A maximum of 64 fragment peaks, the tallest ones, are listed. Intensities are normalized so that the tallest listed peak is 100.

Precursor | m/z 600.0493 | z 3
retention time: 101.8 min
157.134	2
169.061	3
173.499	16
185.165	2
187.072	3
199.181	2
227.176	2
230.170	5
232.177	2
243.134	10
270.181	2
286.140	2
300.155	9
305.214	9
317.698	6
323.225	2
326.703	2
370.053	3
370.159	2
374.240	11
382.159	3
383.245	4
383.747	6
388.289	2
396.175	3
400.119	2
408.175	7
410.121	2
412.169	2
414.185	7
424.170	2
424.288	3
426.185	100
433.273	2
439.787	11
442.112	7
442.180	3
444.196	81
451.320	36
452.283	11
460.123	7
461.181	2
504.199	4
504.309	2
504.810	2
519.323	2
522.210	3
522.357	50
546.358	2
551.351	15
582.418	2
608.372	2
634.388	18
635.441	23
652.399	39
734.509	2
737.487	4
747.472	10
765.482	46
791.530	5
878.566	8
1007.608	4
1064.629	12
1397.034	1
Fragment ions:
m/z 451.320: y(1)
m/z 522.357: y(2)
m/z 635.441: y(3)
m/z 734.509: y(4)
m/z 791.530: y(5)
m/z 452.283: b(1)
m/z 551.351: b(2)
m/z 652.399: b(3)
m/z 765.482: b(4)
m/z 878.566: b(5)
m/z 1007.608: b(6)
m/z 1064.629: b(7)
m/z 634.388: b(3)-H2O
m/z 747.472: b(4)-H2O
m/z 424.288: a(1)
m/z 737.487: a(4)
m/z 169.061: int(EG-H2O)
m/z 187.072: int(EG)
m/z 199.181: int(IL-CO)
m/z 227.176: int(IL)
m/z 243.134: int(LE)
m/z 270.181: int(GVL)
m/z 286.140: int(EGV)
m/z 300.155: int(LEG)
m/z 305.214: tag ion
Putative IDs:
1. [+304.2071]-FVTILEGVLAK[+304.2071] (prob. 99%)
Mods: a TMTpro tag on the N-terminus and a TMTpro tag on K11; Chemical formula: C73[13C]14H146N14[15N]4O21; Theoretical neutral mass: 1797.1261 Da; Matched intensity: 50%; Bonds covered: 10 of 10; From protein: Calcium-dependent secretion activator 1 (Cadps, Q62717); Location: 1121-1131; Organism: Rattus norvegicus; Precursor neutral mass: 1797.126 Da

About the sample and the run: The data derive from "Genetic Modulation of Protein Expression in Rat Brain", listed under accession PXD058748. This sample is of Rattus norvegicus origin. Peptides were produced with trypsin as the protease. Instrument: Orbitrap Fusion; fragmentation: HCD.